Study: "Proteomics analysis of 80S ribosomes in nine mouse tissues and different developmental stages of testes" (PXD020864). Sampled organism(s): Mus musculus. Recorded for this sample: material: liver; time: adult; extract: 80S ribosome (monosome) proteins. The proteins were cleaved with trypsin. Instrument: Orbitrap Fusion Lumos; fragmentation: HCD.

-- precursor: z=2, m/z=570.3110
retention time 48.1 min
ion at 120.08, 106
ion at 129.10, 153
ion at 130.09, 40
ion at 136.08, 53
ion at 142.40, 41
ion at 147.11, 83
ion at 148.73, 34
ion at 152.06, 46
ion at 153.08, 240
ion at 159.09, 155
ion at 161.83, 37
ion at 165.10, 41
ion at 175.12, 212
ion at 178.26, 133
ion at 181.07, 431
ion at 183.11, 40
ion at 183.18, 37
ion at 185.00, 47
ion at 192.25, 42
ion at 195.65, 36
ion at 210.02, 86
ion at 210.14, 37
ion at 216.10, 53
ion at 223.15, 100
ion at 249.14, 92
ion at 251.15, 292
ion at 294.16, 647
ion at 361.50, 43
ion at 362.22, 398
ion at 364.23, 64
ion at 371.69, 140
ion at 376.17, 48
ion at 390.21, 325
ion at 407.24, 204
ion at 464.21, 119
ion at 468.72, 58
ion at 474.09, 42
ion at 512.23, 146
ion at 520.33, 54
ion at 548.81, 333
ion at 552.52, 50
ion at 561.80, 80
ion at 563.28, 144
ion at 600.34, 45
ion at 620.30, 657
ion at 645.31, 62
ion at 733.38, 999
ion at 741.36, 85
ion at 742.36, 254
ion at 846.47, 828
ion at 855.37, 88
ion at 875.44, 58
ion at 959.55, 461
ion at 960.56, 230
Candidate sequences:
1. (carb)-HLIIGVSSDR	0.90
Mods: carbamylation on the N-terminus
Formula: C48H82N16O16
Theoretical neutral mass: 1138.6095 Da
Mass error: -1.8 ppm
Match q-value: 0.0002
Residues whose order the peaks leave open: S7-D9
Fragment annotation: 153.08 = a1; 175.12 = y1; 181.07 = b1; 294.16 = b2; 407.24 = b3; 464.21 = y4; 520.33 = b4; 561.80 = parent-NH3^2; 563.28 = y5; 620.30 = y6; 733.38 = y7; 846.47 = y8; 959.55 = y9